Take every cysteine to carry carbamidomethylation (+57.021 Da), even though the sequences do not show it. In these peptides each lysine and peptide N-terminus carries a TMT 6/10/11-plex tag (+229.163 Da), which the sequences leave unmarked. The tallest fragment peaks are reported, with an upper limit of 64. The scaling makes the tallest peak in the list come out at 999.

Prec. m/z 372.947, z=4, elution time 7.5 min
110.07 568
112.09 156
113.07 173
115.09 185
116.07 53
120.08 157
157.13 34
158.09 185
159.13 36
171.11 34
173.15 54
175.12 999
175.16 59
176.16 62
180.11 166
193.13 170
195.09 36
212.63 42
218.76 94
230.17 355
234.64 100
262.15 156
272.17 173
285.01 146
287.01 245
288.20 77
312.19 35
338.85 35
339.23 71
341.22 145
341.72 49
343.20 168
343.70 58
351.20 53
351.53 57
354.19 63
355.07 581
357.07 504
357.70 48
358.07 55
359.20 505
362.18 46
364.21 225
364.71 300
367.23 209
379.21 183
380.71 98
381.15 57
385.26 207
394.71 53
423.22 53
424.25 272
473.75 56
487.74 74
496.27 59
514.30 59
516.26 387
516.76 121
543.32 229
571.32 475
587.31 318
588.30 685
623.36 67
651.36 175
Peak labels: 110.07 (imm. H), 112.09 (imm. R-NH3), 120.08 (imm. F), 158.09 (y1-NH3), 175.12 (y1), 180.11 (y3++), 230.17 (tag ion), 262.15 (y2), 339.23 (a1), 359.20 (y3), 367.23 (b1), 381.15 (int. HGEG), 394.71 (b4++), 423.22 (b5++), 487.74 (b6++), 514.30 (b2), 623.36 (a3), 651.36 (b3)
Peptide: HFHHGEGVPSR
P(correct): 0.99
Chemical formula: C63[13C]4H98N21[15N]O17
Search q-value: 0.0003
Protein's organism: Rattus norvegicus
Stretches of unproven order: G7-V8

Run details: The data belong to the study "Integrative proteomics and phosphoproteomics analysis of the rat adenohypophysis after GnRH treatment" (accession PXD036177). Derived from Rattus norvegicus. The sample: material: adenohypophysis; multiplexed conditions: negative control and GnRH (gonadorelin) treated. The proteins had been digested by trypsin. Run on Q Exactive HF, fragmented with HCD.